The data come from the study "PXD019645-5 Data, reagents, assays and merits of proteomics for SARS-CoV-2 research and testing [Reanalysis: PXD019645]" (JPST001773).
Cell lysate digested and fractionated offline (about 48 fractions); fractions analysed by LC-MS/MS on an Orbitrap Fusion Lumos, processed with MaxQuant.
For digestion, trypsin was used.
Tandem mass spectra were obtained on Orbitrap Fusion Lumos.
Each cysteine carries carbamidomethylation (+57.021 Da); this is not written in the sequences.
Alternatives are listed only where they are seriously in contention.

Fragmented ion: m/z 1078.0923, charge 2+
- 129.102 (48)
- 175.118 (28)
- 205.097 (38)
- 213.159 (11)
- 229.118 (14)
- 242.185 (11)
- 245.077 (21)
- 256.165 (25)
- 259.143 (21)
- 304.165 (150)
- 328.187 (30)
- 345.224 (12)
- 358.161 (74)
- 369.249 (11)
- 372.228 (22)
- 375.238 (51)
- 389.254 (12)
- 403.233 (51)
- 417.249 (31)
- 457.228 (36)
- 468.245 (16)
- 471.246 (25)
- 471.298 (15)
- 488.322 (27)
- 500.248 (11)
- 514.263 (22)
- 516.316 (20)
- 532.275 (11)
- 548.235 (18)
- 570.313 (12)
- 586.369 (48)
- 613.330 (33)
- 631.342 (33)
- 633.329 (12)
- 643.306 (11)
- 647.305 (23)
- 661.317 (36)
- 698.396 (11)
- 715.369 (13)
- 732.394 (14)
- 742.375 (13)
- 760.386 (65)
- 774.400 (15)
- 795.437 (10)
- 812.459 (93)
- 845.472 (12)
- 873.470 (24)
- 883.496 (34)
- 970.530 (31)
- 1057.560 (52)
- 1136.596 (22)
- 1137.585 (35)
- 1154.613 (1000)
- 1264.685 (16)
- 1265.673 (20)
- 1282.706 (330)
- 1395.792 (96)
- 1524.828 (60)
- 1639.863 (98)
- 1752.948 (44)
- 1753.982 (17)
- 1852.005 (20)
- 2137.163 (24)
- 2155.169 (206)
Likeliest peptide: FGVVLDEIKPSSAPELQAVR [99%]
PTMs: none | Mass error: +0.7 ppm | Share of listed intensity explained: 89% | Bonds covered: 15 of 19
Explained peaks:
- y_11, 1154.613
- y_12, 1282.706
- precursor, 2155.169
- b_3, 304.165
- y_15, 1639.863
- y_13, 1395.792
- y_7, 812.459
- internal LDE, 358.161
- b_7, 760.386
- y_14, 1524.828
- y_10, 1057.560
- b_4, 403.233
- a_4, 375.238
- y_5, 586.369
- y_16, 1752.948
- b_2, 205.097
- internal VLDE, 457.228
- y_11-NH3, 1137.585
- y_8, 883.496
- b_6-H2O, 613.330
- b_6, 631.342
- y_9, 970.530
- internal VLD, 328.187
- y_1, 175.118
- a_5, 488.322
- internal LDEI, 471.246
- internal GVV, 256.165
- b_8, 873.470
- y_11-H2O, 1136.596
- internal DE, 245.077
- b_5, 516.316
- y_17, 1852.005
- y_12-NH3, 1265.673
- internal PELQ, 468.245
- a_7, 732.394
- internal LD, 229.118
- b_7-H2O, 742.375
- a_8, 845.472
- y_3, 345.224
- y_13++, 698.396
- internal IK, 242.185
- internal GVVL, 369.249
- internal VL, 213.159
- y_7-NH3, 795.437